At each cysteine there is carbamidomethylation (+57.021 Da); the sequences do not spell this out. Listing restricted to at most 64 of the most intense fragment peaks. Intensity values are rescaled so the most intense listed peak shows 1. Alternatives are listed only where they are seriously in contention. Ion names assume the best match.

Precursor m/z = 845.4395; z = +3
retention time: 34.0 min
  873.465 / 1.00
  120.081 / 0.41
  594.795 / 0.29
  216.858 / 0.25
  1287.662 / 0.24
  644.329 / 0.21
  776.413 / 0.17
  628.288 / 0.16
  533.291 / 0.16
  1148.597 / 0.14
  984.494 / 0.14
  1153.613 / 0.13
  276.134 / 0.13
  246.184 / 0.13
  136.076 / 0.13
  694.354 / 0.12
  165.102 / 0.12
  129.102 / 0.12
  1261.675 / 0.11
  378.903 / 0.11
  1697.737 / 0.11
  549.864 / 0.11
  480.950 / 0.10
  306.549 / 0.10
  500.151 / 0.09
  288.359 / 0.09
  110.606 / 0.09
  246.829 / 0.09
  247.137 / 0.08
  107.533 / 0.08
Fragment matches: 246.18 y2, 533.29 y5, 776.41 y8, 873.47 y9, 1148.60 y11, 594.80 b11++, 1287.66 b12, 644.33 b12++, 129.10 y1-H2O, 984.49 y10-NH3, 276.13 internal FQ, 120.08 immonium F
Call: VDSGFIRPGMQVVFQPSGVTGEVK
Confidence: 0.90
Alternative assignments: none
PTMs: none; Mass error: -1.3 ppm; Protein: Tr-type G domain-containing protein (H312_02492, A0A059EYL3); Precursor neutral mass: 2533.297 Da

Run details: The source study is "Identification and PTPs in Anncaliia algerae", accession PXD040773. The analysed material came from Anncaliia algerae. enzyme=trypsin. Spectra from Q Exactive HF, fragmentation method HCD.